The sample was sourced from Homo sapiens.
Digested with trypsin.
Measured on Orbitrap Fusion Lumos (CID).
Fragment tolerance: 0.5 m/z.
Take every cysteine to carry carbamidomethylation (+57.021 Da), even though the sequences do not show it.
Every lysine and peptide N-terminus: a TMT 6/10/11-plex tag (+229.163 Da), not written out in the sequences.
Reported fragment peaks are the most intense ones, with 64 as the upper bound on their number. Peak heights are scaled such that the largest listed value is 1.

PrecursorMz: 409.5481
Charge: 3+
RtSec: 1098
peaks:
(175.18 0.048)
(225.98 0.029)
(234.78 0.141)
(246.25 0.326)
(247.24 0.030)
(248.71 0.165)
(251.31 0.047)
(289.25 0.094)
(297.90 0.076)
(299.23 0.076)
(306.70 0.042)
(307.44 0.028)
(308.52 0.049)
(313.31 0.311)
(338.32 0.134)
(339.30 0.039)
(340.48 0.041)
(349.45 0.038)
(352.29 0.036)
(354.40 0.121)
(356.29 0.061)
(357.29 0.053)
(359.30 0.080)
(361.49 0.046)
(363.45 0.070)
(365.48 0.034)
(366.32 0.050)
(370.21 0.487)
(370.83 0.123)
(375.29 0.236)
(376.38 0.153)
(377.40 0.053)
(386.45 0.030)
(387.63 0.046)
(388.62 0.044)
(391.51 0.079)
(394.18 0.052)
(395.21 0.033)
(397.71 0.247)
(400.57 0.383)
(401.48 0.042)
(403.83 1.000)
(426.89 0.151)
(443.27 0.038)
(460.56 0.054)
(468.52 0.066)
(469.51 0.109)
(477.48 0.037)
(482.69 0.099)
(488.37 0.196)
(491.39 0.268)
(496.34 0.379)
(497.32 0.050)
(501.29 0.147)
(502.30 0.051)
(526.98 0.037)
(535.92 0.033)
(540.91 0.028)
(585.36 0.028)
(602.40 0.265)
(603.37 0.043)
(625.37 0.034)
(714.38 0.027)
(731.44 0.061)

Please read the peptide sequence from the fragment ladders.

Taking the precursor at m/z 409.5481 with its charge of 3+, we get a neutral mass of 1225.622 Da.

y ions in order from the C-terminus, measured from water plus a proton (19.018):
y1 175.18: +156.16 = R
y2 246.25: +71.07 = A
y3 375.29: +129.04 = E
y4 488.37: +113.08 = L/I
y5 602.40: +114.03 = N
y6 731.44: +129.04 = E
From the last y ion to the intact peptide (MH+): 495.19 = perhaps E + H, after taking off the terminal +229.16 (order unknown)

b series, read from the N-terminus, beginning at a proton (1.007):
b1 359.30: +358.29 = E with the terminal +229.16
b2 496.34: +137.04 = H
b3 625.37: +129.03 = E

The spectrum is assigned to EHENLEAR, calculated mass 1225.625 Da. The steps do not tell L from I, so the letters chosen there are not shown by the ladders.

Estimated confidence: firm, 99%
Explained peaks: 175.18 y1; 246.25 y2; 248.71 b2(2+); 313.31 b3(2+); 359.30 b1; 366.32 y6(2+); 370.21 b4(2+); 375.29 y3; 403.83 prec-H2O(3+); 426.89 b5(2+); 488.37 y4; 491.39 b6(2+); 496.34 b2; 497.32 b2 M+1; 602.40 y5; 603.37 y5 M+1; 625.37 b3; 731.44 y6